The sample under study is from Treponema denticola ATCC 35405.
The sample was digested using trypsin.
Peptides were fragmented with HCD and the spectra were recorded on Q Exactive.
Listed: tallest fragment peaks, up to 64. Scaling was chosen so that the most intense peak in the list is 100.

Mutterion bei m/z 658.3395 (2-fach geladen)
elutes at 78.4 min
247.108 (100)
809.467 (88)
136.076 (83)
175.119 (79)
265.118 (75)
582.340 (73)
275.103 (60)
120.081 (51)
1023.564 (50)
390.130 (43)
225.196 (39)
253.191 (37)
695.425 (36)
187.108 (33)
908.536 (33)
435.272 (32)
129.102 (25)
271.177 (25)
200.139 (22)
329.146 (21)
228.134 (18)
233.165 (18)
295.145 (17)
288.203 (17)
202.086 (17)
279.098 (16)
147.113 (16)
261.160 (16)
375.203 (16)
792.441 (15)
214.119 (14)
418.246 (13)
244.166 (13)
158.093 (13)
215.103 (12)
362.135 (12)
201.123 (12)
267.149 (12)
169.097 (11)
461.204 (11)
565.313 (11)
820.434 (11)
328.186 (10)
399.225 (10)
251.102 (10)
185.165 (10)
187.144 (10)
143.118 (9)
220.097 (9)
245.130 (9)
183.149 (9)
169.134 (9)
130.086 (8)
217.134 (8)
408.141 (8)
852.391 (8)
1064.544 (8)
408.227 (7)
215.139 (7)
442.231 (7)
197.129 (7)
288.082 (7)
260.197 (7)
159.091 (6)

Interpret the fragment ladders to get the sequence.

At charge 2+, a precursor m/z of 658.3395 gives a neutral mass of 1314.664 Da.

Here is the y series, read from the C-terminus and starting from water plus a proton (19.018):
y1 175.119: +156.101 = R
y2 288.203: +113.084 = L/I
y3 435.272: +147.069 = F
y4 582.340: +147.068 = F
y5 695.425: +113.085 = L/I
y6 809.467: +114.042 = N
y7 908.536: +99.069 = V
y8 1023.564: +115.028 = D
Delta mass, final y ion to intact peptide (MH+): 292.11 = a gap that could be E + Y

These singly charged ions give only part of the sequence: (292.11 Da)DVNLFFLR. Each L may be isoleucine.

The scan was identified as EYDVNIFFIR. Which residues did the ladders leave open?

EY accounts for the 292.11 gap (calc. 292.106).
Whole peptide: calculated 1314.661 Da, measured 1314.664.

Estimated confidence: very high
Fragment ions: [(175.12, "y1"), (288.20, "y2"), (435.27, "y3"), (582.34, "y4"), (695.43, "y5"), (809.47, "y6"), (908.54, "y7"), (1023.56, "y8"), (408.14, "b3"), (158.09, "y1-NH3"), (271.18, "y2-NH3"), (418.25, "y3-NH3"), (565.31, "y4-NH3"), (792.44, "y6-NH3"), (275.10, "b2-H2O"), (390.13, "b3-H2O"), (265.12, "a2"), (187.11, "int. DV-CO"), (200.14, "int. NI-CO"), (214.12, "int. VN"), (215.10, "int. DV"), (228.13, "int. NI"), (233.17, "int. IF-CO"), (251.10, "int. YD-CO"), (261.16, "int. IF"), (267.15, "int. FF-CO"), (279.10, "int. YD"), (295.15, "int. FF"), (329.15, "int. DVN"), (375.20, "int. NIF"), (408.23, "int. IFF"), (442.23, "int. DVNI"), (120.08, "imm(F)"), (136.08, "imm(Y)")]